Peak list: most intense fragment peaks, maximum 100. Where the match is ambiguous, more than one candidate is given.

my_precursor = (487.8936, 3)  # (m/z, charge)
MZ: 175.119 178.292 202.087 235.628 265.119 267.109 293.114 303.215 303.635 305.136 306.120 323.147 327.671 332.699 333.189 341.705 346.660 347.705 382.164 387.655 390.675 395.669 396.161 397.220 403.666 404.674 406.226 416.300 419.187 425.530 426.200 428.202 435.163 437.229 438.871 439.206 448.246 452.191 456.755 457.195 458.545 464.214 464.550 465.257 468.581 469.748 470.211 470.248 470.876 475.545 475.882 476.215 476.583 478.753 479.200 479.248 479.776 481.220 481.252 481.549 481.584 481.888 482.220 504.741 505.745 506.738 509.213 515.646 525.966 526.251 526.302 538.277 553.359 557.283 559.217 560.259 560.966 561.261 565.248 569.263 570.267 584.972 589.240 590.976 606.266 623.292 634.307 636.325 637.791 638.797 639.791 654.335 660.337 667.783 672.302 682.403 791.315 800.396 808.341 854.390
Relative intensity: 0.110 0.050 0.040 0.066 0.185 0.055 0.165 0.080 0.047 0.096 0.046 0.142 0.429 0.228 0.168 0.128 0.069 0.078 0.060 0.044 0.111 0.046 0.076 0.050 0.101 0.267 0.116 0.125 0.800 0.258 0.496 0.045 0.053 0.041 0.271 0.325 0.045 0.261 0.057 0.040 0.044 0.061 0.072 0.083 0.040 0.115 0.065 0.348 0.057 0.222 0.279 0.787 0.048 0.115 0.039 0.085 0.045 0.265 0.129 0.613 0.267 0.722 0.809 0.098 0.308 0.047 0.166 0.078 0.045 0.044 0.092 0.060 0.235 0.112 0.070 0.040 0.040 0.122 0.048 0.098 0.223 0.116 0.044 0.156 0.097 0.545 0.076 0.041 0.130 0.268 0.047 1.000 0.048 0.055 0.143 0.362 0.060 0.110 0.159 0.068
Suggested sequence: ANHEGPW[+15.9949]PSHGTR (prob. 90%)
Modifications: oxidation on W7
Molecular formula: C62H88N22O20
Theoretical neutral mass: 1460.6545 Da
Mass error: +3.0 ppm
Share of listed intensity explained: 43%
Bond coverage: 11 of 12
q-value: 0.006
Protein's organism: Mus musculus
Neutral mass: 1460.659 Da
Order not fixed by the main ion series: G11-T12
Fragment annotation:
- 175.119: y1
- 235.628: y4^2
- 303.635: b6^2
- 305.136: b3-18
- 306.120: b3-17
- 323.147: b3
- 327.671: y6^2
- 333.189: y3
- 395.669: b7-18^2
- 396.161: b7-17^2
- 404.674: b7^2
- 426.200: y11^3
- 435.163: b4-17
- 452.191: b4
- 464.214: y12^3
- 464.550: y12^3 13C
- 470.248: y4
- 481.220: a5
- 481.888: precursor-18^3
- 482.220: precursor-17^3
- 505.745: y9^2
- 509.213: b5
- 557.283: y5
- 561.261: y10-18^2
- 565.248: b10^2
- 570.267: y10^2
- 589.240: b6-17
- 606.266: b6
- 636.325: y6-18
- 638.797: y11^2
- 654.335: y6
- 791.315: b7-17
- 808.341: b7

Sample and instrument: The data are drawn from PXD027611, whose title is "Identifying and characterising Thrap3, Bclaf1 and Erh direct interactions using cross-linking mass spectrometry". Source organism: Mus musculus. Sample conditions: strain: mouse embryonic stem cells; material: nuclear extract; treatment: DSSO cross-linking; extract: anti-ARID1A immunoprecipitation, high-pH reversed-phase fractionated. Proteins were subjected to digestion with trypsin. The spectra come from Orbitrap Fusion Lumos, and fragmentation was by CID.